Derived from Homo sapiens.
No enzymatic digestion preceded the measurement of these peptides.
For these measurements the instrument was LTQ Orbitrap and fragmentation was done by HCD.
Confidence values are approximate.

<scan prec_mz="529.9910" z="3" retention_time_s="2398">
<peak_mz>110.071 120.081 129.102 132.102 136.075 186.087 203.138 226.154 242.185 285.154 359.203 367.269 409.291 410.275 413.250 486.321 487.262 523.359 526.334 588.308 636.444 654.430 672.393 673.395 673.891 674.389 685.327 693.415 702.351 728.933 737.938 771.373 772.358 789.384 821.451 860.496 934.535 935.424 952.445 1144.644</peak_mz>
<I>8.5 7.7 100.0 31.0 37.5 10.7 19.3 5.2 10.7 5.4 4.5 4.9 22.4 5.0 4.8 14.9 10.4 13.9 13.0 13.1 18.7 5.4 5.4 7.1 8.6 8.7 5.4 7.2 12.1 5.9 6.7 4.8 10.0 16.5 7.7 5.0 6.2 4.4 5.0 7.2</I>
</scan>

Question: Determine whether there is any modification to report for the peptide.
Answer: No.

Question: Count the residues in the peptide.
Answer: 15 amino acid residues.

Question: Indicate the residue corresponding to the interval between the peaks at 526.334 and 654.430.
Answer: Gap 128.096: lysine (K), residue mass 128.095.

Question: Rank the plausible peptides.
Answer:
  LKANVKIFKSQGAAL (almost certain)

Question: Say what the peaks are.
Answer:
y1+: 132.102
y2+: 203.138
y8+: 821.451
y9+: 934.535
y13++: 673.891
y14++: 737.938
b2+: 242.185
b5+: 526.334
b6+: 654.430
b13++: 693.415
b14++: 728.933
internal ANV: 285.154
internal KANV: 413.250
immonium F: 120.081
y13++ isotope: 674.389

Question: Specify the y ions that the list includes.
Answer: y1, y2, y8, y9, y13 and y14.

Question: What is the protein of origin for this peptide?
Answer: Malate dehydrogenase, cytoplasmic (MDH1, P40925), residues 102 to 116.

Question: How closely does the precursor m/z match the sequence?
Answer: Against the calculated m/z of 529.9909, the error is +0.2 ppm.

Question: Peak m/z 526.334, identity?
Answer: That peak, m/z 526.334, is b5+: the first 5 residues (LKANV), charge 1+.